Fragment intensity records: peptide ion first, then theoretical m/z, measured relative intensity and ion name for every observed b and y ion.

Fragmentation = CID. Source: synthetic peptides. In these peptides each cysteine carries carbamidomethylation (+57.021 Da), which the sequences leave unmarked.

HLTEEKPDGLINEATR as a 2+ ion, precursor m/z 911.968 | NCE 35
(1085.559 100) "y10"
(873.479 54) "y8"
(738.378 28) "b6"
(950.458 28) "b8"
(786.897 25) "y14 2+"
(1572.786 22) "y14"
(1213.654 20) "y11"
(610.283 19) "b5"
(1342.696 11) "y12"
(843.439 10) "y15 2+"
(1471.739 7) "y13"
(481.241 5) "b4"
(703.373 5) "y6"
(590.289 4) "y5"
(1233.647 4) "b11"
(1476.733 4) "b13"
(1120.563 3) "b10"
(347.204 2) "y3"
(352.198 2) "b3"
(816.457 2) "y7"
(988.506 2) "y9"
(1347.690 2) "b12"
(1547.770 2) "b14"
(476.246 1) "y4"
(607.330 1) "y11 2+"
(671.852 1) "y12 2+"
(1648.818 1) "b15"

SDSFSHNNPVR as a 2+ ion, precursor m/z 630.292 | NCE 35
(529.262 100) "y9 2+"
(599.326 46) "y5"
(823.417 39) "y7"
(736.385 31) "y6"
(485.283 26) "y4"
(371.240 25) "y3"
(889.344 18) "b8"
(412.212 12) "y7 2+"
(661.258 12) "b6"
(775.301 12) "b7"
(1085.465 10) "b10"
(368.696 9) "y6 2+"
(543.236 6) "b10 2+"
(290.098 5) "b3"
(586.776 5) "y10 2+"
(970.485 5) "y8"
(524.199 4) "b5"
(437.167 3) "b4"
(1057.517 3) "y9"
(203.066 2) "b2"
(274.187 2) "y2"
(331.132 2) "b6 2+"
(388.154 2) "b7 2+"

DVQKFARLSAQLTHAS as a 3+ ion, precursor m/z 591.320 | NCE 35
(523.293 100) "b9 2+"
(715.399 100) "y13 2+"
(729.907 81) "b13 2+"
(798.436 79) "b14 2+"
(651.352 60) "y12 2+"
(779.428 56) "y14 2+"
(622.841 26) "b11 2+"
(679.383 23) "b12 2+"
(577.817 21) "y11 2+"
(727.373 21) "y7"
(343.161 14) "b3"
(479.777 14) "b8 2+"
(215.103 12) "b2"
(415.194 12) "y4"
(618.325 12) "b5"
(833.955 12) "b15 2+"
(314.146 9) "y3"
(423.235 9) "b7 2+"
(528.278 9) "y5"
(542.299 9) "y10 2+"
(471.256 7) "b4"
(558.812 7) "b10 2+"
(656.336 7) "y6"
(814.405 7) "y8"
(1116.616 7) "b10"
(689.362 5) "b6"
(927.489 5) "y9"
(177.087 2) "y2"

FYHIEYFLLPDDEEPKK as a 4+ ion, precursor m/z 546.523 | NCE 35
(479.230 100) "y8 2+"
(535.772 36) "y9 2+"
(592.314 34) "y10 2+"
(501.303 15) "y4"
(613.816 15) "b9 2+"
(557.274 11) "b8 2+"
(665.848 11) "y11 2+"
(1113.540 8) "b8"
(853.388 7) "b6"
(444.234 6) "y11 3+"
(319.822 5) "y8 3+"
(357.517 5) "y9 3+"
(690.325 5) "b5"
(1000.456 5) "b7"
(679.339 4) "y16 3+"
(747.380 4) "y12 2+"
(373.190 3) "y6 2+"
(498.589 3) "y12 3+"
(957.452 3) "y8"
(311.139 2) "b2"
(372.261 2) "y3"
(395.212 2) "y10 3+"
(427.198 2) "b6 2+"
(448.198 2) "b3"
(624.984 2) "y15 3+"
(745.373 2) "y6"
(345.666 1) "b5 2+"
(1226.625 1) "b9"